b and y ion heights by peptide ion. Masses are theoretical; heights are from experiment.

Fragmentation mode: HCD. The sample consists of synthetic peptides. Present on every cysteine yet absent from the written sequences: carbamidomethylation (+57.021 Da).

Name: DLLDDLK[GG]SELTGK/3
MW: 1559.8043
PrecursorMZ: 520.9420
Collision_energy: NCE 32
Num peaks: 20
147.113 5 y1
204.134 25 y2
229.118 59 b2
305.182 32 y3
342.202 5 b3
418.266 20 y4
438.743 13 y7^2+
457.229 8 b4
495.285 18 y8^2+
547.309 14 y5
552.798 13 y9^2+
572.256 5 b5
610.312 31 y10^2+
634.341 100 y6
666.854 45 y11^2+
685.340 3 b6
876.479 33 y7
989.563 7 y8
1104.589 9 y9
1219.616 6 y10

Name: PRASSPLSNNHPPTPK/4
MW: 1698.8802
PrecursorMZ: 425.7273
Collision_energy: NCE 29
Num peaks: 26
147.113 6 y1
206.619 4 b4^2+
244.166 30 y2
250.135 6 b5^2+
254.161 5 b2
270.163 10 y5^2+
298.661 54 b6^2+
325.198 3 b3
338.692 2 y6^2+
345.213 2 y3
355.203 2 b7^2+
395.714 3 y7^2+
401.216 23 y11^3+
412.230 17 b4
442.266 6 y4
452.735 7 y8^2+
496.251 82 y9^2+
499.262 100 b5
539.319 60 y5
552.793 26 y10^2+
601.320 19 y11^2+
676.378 5 y6
709.399 4 b7
790.421 3 y7
904.464 2 y8
991.496 4 y9

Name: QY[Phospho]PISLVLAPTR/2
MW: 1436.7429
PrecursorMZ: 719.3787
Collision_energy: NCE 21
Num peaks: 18
175.119 3 y1
276.167 2 y2
372.096 77 b2
373.219 100 y3
444.257 88 y4
533.835 25 y10^2+
557.341 61 y5
582.232 13 b4
655.349 8 y11^2+
656.409 58 y6
669.264 3 b5
769.493 16 y7
782.348 13 b6
856.525 38 y8
881.417 11 b7
994.501 20 b8
1065.538 22 b9
1066.662 99 y10

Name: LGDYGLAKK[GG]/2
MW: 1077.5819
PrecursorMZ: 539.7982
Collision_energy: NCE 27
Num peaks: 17
171.113 17 b2
261.156 19 y1
286.140 59 b3
389.251 17 y2
397.232 8 y6^2+
449.203 6 b4
454.745 8 y7^2+
460.288 42 y3
506.225 11 b5
573.372 29 y4
619.309 8 b6
630.393 100 y5
690.346 3 b7
793.457 40 y6
818.441 3 b8
908.484 33 y7
965.505 61 y8

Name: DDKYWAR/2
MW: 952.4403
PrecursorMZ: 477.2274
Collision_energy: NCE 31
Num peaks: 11
175.119 14 y1
231.061 3 b2
246.156 12 y2
359.156 3 b3
362.200 25 y5^2+
419.714 21 y6^2+
432.235 57 y3
522.219 7 b4
595.299 100 y4
723.394 11 y5
838.421 1 y6

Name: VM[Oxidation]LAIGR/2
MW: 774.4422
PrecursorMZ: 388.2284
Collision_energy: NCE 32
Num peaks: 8
175.119 18 y1
232.140 10 y2
247.111 16 b2
345.224 16 y3
360.195 4 b3
416.262 49 y4
529.346 100 y5
676.381 12 y6

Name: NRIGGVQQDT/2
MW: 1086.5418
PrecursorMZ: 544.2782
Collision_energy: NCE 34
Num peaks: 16
120.066 34 y1
235.092 22 y2
271.151 24 b2
299.177 5 b6^2+
363.151 8 y3
363.206 5 b7^2+
384.235 11 b3
427.236 5 b8^2+
441.257 10 b4
484.749 2 b9^2+
491.210 2 y4
498.278 34 b5
597.347 100 b6
725.405 82 b7
853.464 21 b8
968.491 11 b9

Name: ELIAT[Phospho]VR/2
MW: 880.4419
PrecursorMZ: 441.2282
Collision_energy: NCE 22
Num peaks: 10
175.119 15 y1
243.134 35 b2
274.187 19 y2
320.165 68 y5^2+
356.218 5 b3
376.707 2 y6^2+
455.201 31 y3
526.238 100 y4
639.323 69 y5
752.407 4 y6

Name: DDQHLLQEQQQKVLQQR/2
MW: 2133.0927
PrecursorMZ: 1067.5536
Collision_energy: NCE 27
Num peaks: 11
431.236 20 y3
544.320 40 y4
609.263 40 b5
850.405 20 b7
888.497 60 y14^2+
952.527 100 y15^2+
1010.040 40 y16^2+
1155.659 20 y9
1284.702 40 y10
1412.760 40 y11
1525.844 20 y12

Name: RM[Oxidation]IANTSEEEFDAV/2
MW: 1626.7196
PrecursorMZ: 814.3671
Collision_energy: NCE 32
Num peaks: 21
118.086 14 y1
189.123 38 y2
304.144 14 b2
395.697 7 b7^2+
417.228 19 b3
451.219 41 y4
460.219 13 b8^2+
488.265 36 b4
524.740 33 b9^2+
580.261 11 y5
589.261 25 b10^2+
602.308 41 b5
703.356 55 b6
720.309 3 b12^2+
790.388 58 b7
919.430 100 b8
1048.473 82 b9
1177.515 90 b10
1324.590 14 y12
1439.611 13 b12
1510.648 3 b13

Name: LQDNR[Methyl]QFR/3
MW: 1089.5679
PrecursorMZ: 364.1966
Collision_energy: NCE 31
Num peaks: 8
175.119 10 y1
242.150 2 b2
310.685 3 y4^2+
322.187 5 y2
367.706 100 y5^2+
425.220 40 y6^2+
450.246 7 y3
489.249 49 y7^2+

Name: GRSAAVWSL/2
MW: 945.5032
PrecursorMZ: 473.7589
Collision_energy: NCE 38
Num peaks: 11
132.102 49 y1
214.130 6 b2
219.134 56 y2
301.162 3 b3
364.696 2 b7^2+
372.199 4 b4
408.212 2 b8^2+
443.236 51 b5
542.305 100 b6
728.384 26 b7
815.416 6 b8

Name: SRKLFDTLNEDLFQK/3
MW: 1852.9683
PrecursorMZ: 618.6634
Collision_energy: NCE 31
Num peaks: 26
147.113 40 y1
244.140 4 b2
268.166 6 y4^2+
275.171 19 y2
316.698 5 b5^2+
372.235 5 b3
374.211 22 b6^2+
422.240 28 y3
424.735 18 b7^2+
481.277 24 b8^2+
485.319 11 b4
535.324 24 y4
538.298 12 b9^2+
602.820 7 b10^2+
632.388 12 b5
650.351 29 y5
660.333 34 b11^2+
716.875 12 b12^2+
747.415 32 b6
779.393 43 y6
790.409 6 b13^2+
848.462 21 b7
893.436 100 y7
961.547 11 b8
1006.520 14 y8
1107.568 7 y9